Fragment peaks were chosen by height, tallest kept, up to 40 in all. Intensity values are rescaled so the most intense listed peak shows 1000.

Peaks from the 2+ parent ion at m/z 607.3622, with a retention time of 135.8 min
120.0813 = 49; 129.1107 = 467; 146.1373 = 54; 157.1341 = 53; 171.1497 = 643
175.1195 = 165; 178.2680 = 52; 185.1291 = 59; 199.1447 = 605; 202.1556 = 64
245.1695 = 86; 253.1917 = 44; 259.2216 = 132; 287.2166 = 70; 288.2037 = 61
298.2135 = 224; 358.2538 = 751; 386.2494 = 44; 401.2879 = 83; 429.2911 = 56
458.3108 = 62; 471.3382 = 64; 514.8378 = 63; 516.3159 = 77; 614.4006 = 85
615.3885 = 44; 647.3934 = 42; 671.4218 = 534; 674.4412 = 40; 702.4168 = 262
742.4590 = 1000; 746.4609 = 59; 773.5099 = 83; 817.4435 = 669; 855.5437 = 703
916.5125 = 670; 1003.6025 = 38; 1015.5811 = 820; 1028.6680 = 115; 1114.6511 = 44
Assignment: VVVVDSVDLLR, 99%
Formula: C54H96N14O17 | Calculated mass: 1212.7078 Da | Error: +1.7 ppm | Share of listed intensity explained: 47% | Protein match: Probable transcriptional regulator protein, Fnr/CRP family (RHE_PD00288, Q8KLH0) | Position in protein: 208-218 | Neutral mass: 1212.710 Da | Residues whose order the peaks leave open: none
Identified fragments:
171.1497  a2
175.1195  y1
199.1447  b2
288.2037  y2
298.2135  b3
401.2879  y3
516.3159  y4
615.3885  y5
702.4168  y6
817.4435  y7
916.5125  y8
1015.5811  y9
1114.6511  y10

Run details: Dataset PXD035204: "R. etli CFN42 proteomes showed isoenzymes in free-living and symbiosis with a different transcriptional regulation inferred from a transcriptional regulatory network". Sample species: Rhizobium etli CFN 42. The sample: strain: CFN42; material: free-living cells; setting: free-living culture; time: 6 h growth; medium: minimal medium with ammonium chloride and succinate. Proteins were cut into peptides with trypsin. MS instrument: LTQ | fragmentation: HCD.